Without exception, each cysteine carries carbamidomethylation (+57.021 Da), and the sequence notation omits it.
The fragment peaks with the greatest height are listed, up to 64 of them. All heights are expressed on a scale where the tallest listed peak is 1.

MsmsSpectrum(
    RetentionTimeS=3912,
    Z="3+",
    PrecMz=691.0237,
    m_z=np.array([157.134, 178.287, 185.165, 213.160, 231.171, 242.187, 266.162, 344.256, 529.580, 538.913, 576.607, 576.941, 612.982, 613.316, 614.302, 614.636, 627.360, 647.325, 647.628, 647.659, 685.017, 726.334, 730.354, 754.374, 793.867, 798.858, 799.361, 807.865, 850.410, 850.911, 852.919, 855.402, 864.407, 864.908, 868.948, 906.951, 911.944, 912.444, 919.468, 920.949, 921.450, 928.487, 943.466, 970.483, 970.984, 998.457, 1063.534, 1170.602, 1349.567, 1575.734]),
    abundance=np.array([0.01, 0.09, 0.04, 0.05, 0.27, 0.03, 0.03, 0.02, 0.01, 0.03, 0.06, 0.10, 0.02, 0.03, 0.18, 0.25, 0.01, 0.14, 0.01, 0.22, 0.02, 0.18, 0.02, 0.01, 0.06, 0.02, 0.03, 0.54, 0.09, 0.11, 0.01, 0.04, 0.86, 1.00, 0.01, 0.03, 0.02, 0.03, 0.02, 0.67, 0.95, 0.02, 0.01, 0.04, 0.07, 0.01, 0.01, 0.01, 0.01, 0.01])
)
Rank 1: HKAEYTPHVDTGDYIIVL
Assignment confidence: high
Monoisotopic mass: 2070.0422 Da; Error: +3.4 ppm; Share of listed intensity explained: 75%; Bond coverage: 8 of 17; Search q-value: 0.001; Termini: one end was not made by the enzyme
Fragment annotation:
* 231.171 = y2+ +VL
* 344.256 = y3+ +I
* 266.162 = b2+ +HK
* 730.354 = b6+
* 1063.534 = b9+ +PHV
* 726.334 = b13++
* 807.865 = b14++ +Y
* 864.407 = b15++ +I
* 920.949 = b16++ +I
* 970.483 = b17++ +V
* 213.160 = y2-H2O+
* 798.858 = b14-H2O++
* 855.402 = b15-H2O++
* 911.944 = b16-H2O++
* 912.444 = b16-NH3++
* 685.017 = precursor-H2O+++
* 799.361 = b14-H2O++ isotope
* 864.908 = b15++ isotope
* 921.450 = b16++ isotope
* 970.984 = b17++ isotope

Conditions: Sample from Escherichia coli. Conditions of this sample: fraction: peptide SEC fraction 9. Enzyme: trypsin. The spectra come from Orbitrap Fusion Lumos, and fragmentation was by HCD.